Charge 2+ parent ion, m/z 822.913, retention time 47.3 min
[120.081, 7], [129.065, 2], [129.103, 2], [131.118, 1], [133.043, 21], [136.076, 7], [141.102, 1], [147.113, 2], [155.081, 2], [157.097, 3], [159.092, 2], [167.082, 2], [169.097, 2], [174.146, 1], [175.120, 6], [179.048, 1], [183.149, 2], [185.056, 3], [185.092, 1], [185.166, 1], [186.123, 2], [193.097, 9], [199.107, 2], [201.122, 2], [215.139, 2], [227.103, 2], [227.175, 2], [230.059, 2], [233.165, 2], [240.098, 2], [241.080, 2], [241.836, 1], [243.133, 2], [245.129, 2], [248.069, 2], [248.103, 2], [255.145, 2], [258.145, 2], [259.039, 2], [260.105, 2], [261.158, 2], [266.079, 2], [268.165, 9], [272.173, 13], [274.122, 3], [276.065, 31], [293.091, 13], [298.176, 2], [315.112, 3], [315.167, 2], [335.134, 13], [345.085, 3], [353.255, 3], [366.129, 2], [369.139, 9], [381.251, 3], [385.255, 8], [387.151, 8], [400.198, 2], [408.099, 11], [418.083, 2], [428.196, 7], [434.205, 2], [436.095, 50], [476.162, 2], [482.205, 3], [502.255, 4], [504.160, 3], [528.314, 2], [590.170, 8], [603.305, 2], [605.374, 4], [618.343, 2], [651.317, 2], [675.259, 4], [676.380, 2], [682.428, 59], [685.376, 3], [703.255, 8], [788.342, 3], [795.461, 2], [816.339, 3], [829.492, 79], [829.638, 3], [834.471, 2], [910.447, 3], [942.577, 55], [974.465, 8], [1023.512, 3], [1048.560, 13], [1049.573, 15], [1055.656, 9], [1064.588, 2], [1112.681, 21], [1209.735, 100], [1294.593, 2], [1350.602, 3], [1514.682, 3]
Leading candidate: C(cam)DC(cam)PGLIFPSLLPR
Estimated probability: 0.99
Formula: C73H117N19O20S2
Calculated mass: 1643.8164 Da
Share of listed intensity explained: 73%
Bond coverage: 10 of 13
Protein: Guanine nucleotide-binding protein-like 1 (GNL1, P36915)
Protein positions: 410-423
Protein's organism: Homo sapiens
Residues whose order the peaks leave open: C1-D2, P9-L11
Annotated peaks: 1209.735 = y11, 829.492 = y7, 682.428 = y6, 942.577 = y8, 436.095 = b3, 276.065 = b2, 1112.681 = y10, 133.043 = a1, 272.173 = y2, 408.099 = a3, 268.165 = PGL internal, 1055.656 = y9, 385.255 = y3, 590.170 = b5, 703.255 = b6, 120.081 = imm(F), 428.196 = C(cam)PGL internal, 175.120 = y1, 605.374 = y11(2+), 675.259 = a6, 157.097 = PS-28 internal, 816.339 = b7, 381.251 = PGLI internal, 315.112 = C(cam)PG internal, 788.342 = a7, 155.081 = PG internal, 167.082 = PS-18 internal, 676.380 = y12-18(2+), 227.175 = LI internal, 248.069 = a2, 418.083 = b3-18, 528.314 = PGLIF internal, 261.158 = IF internal, 245.129 = FP internal, 255.145 = y2-17, 298.176 = PSL internal, 233.165 = IF-28 internal, 201.122 = SL internal, 185.092 = PS internal

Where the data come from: The analysed material came from Homo sapiens. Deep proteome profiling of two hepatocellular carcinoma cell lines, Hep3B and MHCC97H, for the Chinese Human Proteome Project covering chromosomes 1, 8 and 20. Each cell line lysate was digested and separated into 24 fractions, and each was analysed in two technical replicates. Conditions of this sample: run type: fraction series; strain: Hep3B; material: cells; health: hepatocellular carcinoma; method: Q Exactive, data-dependent LC-MS/MS; fraction: fraction 17. Ions fragmented via HCD.